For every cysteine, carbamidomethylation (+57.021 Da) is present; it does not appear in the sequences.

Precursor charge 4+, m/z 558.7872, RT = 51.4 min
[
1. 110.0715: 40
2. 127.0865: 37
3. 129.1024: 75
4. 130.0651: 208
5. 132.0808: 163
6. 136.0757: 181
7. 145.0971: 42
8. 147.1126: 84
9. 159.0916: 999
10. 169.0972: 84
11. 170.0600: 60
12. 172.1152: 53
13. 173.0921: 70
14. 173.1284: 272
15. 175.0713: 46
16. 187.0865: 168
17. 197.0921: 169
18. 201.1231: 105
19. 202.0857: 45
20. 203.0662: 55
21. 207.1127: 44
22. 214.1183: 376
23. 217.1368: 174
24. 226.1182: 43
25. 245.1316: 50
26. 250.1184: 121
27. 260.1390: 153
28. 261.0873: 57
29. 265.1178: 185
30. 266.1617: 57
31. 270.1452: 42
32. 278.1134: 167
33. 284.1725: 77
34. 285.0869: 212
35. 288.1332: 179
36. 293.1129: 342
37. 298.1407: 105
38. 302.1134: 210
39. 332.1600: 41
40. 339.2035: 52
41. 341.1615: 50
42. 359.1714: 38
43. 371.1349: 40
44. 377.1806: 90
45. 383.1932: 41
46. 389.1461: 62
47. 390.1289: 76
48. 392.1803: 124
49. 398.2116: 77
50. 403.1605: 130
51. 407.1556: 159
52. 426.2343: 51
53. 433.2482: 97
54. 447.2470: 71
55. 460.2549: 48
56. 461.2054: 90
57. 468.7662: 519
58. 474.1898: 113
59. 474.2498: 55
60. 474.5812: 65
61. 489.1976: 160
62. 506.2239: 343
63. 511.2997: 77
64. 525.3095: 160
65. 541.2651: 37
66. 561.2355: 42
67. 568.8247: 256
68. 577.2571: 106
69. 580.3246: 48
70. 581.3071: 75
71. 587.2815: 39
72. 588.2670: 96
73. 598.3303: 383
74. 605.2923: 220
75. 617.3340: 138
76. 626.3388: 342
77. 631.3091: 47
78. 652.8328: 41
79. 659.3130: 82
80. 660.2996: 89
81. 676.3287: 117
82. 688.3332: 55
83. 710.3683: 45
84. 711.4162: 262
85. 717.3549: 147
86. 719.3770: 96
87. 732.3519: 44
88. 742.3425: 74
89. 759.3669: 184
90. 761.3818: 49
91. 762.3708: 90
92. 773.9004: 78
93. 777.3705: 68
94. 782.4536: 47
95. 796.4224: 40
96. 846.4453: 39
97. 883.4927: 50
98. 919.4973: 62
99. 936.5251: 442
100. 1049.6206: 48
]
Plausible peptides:
1. VNYEVATWDSIATALSLNHK - 99%
Molecular formula: C100H154N26O32
Precursor mass error: -1.1 ppm
Explained intensity: 72%
Backbone bonds with an ion: 14 of 19
Species: Homo sapiens
Neutral mass: 2231.120 Da
Assigned peaks:
y1+	147.11
y2+	284.17
y3+	398.21
y4+	511.30
y5+	598.33
y6+	711.42
y7+	782.45
y8+	883.49
b2+	214.12
b3+	377.18
b4+	506.22
b5+	605.29
b6+	676.33
b7+	777.37
y1-H2O+	129.10
y2-H2O+	266.16
y5-H2O+	580.32
y5-NH3+	581.31
y8-H2O++	433.25
y9-H2O+	936.53
y9-H2O++	468.77
y10-H2O+	1049.62
y10-H2O++	525.31
y11-H2O++	568.82
y12-H2O++	626.34
y13-H2O++	719.38
b2-NH3+	197.09
b3-H2O+	359.17
b4-NH3+	489.20
b5-H2O+	587.28
b5-NH3+	588.27
b6-NH3+	659.31
b7-H2O+	759.37
internal AT-CO	145.10
internal AT	173.09
internal SI-CO	173.13
internal DS-CO	175.07
internal SI	201.12
internal DS	203.07
internal NY-CO	250.12
internal TW-CO	260.14
internal YE-CO	265.12
internal NY	278.11
internal TW	288.13
internal YE	293.11
internal WD	302.11
internal WDS-H2O	371.13
internal WDS	389.15
internal YEV	392.18
internal TWD	403.16
internal NYE	407.16
imm. H	110.07
imm. Y	136.08
imm. W	159.09

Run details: The sample was prepared from Homo sapiens. The digesting enzyme was trypsin. The experiment used HCD for fragmentation.